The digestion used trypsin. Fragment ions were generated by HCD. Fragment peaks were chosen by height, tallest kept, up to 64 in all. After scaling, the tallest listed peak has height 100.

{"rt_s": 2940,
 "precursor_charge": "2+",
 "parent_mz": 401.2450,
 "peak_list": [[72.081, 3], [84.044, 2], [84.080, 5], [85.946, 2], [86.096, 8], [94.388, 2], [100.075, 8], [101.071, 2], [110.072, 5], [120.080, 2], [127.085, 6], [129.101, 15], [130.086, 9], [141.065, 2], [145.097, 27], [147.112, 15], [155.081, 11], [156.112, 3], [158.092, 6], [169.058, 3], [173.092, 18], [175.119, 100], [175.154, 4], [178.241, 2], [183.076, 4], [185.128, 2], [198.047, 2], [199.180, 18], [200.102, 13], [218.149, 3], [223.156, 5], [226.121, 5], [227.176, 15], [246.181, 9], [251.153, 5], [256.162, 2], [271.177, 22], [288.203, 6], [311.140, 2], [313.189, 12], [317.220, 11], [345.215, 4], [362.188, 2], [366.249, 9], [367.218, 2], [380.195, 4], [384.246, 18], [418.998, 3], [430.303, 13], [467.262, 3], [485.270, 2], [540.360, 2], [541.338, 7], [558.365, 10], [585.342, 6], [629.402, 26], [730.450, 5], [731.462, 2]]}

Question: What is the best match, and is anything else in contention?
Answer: ATAQIAVK, 0.99

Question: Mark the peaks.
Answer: 72.081: Imm-V | 84.044: Imm-Q-NH3 | 84.080: Imm-K-NH3 | 86.096: Imm-L/I | 101.071: Imm-Q | 129.101: y1-H2O | 130.086: y1-NH3 | 145.097: a2 | 147.112: y1 | 155.081: b2-H2O | 173.092: b2 | 226.121: b3-H2O | 246.181: y2 | 313.189: int(AQI) | 317.220: y3 | 430.303: y4 | 467.262: b5-H2O | 485.270: b5 | 541.338: y5-NH3 | 558.365: y5 | 629.402: y6 | 730.450: y7

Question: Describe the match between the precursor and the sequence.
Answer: Theoretical m/z 401.2451; mass error -0.2 ppm.

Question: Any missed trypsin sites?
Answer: It has none.

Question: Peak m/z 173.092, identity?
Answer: m/z 173.092: b2, the first 2 residues (AT), charge 1+.

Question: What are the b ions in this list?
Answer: b2 and b5.